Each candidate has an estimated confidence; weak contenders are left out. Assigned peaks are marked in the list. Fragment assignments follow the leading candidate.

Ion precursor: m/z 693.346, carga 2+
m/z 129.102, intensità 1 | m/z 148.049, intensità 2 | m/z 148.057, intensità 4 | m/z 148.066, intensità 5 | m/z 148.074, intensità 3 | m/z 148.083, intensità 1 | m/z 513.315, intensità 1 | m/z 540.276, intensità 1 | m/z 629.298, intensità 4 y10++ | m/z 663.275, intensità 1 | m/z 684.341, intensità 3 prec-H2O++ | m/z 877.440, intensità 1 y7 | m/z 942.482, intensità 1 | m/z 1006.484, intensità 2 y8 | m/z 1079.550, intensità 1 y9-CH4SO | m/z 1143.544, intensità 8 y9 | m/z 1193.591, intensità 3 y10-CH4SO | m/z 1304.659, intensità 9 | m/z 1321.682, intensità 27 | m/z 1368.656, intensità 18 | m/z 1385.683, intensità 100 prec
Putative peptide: KNHEEEM[Oxidation]LALR (confidence 90%)
Intensity explained: 62%; Bond coverage: 4 of 10; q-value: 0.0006

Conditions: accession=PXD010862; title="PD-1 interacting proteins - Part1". Taxon: Mus musculus. Recorded for this sample: material: CD4+ effector T cells; extract: Strep-Tactin affinity purification of PD-1 complexes. Protease: trypsin. Spectra from Orbitrap Fusion Lumos. Note that fragments of known charge are reported as if singly charged.